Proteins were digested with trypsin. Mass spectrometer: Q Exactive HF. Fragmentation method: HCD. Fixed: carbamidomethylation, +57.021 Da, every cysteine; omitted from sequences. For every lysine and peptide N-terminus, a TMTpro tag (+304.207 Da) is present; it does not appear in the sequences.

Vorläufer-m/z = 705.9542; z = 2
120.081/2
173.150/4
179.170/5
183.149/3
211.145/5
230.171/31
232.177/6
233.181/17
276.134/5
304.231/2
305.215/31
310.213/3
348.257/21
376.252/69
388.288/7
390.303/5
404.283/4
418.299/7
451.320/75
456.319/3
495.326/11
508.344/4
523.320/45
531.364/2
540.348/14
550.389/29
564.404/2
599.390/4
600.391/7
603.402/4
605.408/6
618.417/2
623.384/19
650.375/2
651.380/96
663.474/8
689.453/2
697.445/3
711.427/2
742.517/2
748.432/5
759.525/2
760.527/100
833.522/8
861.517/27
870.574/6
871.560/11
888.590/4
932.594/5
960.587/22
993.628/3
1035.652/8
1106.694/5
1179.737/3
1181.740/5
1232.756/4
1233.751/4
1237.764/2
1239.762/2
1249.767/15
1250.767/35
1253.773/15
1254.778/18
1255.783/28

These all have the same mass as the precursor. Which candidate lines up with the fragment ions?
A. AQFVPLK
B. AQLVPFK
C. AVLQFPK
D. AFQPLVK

AFQPLVK (D).

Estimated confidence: near certain
Fragment matches: 120.081 = immonium F, 183.149 = int. PL-28, 211.145 = int. PL, 276.134 = int. FQ, 305.215 = tag ion, 310.213 = int. PLV, 348.257 = a(1), 376.252 = b(1), 451.320 = y(1), 495.326 = a(2), 523.320 = b(2), 550.389 = y(2), 623.384 = a(3), 651.380 = b(3), 663.474 = y(3), 697.445 = precursor-17^2, 742.517 = y(4)-18, 748.432 = b(4), 760.527 = y(4), 833.522 = a(5), 861.517 = b(5), 871.560 = y(5)-17, 888.590 = y(5), 932.594 = a(6), 960.587 = b(6), 1035.652 = y(6)